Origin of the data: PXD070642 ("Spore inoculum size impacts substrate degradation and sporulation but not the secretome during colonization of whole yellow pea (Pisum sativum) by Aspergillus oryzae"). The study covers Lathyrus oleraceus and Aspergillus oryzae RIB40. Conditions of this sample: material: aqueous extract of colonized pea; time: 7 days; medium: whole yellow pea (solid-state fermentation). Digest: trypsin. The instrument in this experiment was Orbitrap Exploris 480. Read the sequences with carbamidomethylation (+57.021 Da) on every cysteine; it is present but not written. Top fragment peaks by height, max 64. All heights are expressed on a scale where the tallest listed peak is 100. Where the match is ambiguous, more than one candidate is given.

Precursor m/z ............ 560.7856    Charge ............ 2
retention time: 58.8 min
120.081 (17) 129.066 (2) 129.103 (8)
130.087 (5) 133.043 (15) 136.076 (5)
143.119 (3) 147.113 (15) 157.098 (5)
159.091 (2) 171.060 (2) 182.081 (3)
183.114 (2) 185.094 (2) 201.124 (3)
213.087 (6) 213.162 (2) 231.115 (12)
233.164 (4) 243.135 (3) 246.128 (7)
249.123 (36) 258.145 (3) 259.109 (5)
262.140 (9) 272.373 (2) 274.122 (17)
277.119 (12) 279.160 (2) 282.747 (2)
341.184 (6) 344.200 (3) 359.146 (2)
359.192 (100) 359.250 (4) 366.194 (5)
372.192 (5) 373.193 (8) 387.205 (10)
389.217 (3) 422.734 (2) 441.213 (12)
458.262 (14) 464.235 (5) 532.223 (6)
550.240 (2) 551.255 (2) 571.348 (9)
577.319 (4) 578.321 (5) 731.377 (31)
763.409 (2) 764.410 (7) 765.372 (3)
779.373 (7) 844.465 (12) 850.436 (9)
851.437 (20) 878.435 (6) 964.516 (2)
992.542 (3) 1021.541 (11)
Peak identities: 147.113 -> y1, 262.140 -> y2, 359.192 -> y3, 458.262 -> y4, 571.348 -> y5, 731.377 -> y6, 366.194 -> y6^2, 844.465 -> y7, 422.734 -> y7^2, 277.119 -> b2, 550.240 -> b4, 129.103 -> y1-H2O, 130.087 -> y1-NH3, 341.184 -> y3-H2O, 259.109 -> b2-H2O, 372.192 -> b3-H2O, 532.223 -> b4-H2O, 249.123 -> a2, 185.094 -> internal-PD-CO, 213.087 -> internal-PD, 213.162 -> internal-LV, 246.128 -> internal-IC-CO, 274.122 -> internal-IC, 373.193 -> internal-CLV, 387.205 -> internal-ICL, 120.081 -> imm F, 133.043 -> imm C(cam)
Candidate: EFICLVPDK
Confidence in the match: confident
Not ruled out: nothing close
PTMs: only the fixed ones; Chemical formula: C51H81N11O15S; Explained intensity: 69%; Bonds covered: 7 of 8; Taxon: Aspergillus oryzae; Observed mass: 1119.557 Da; Stretches of unproven order: E1-F2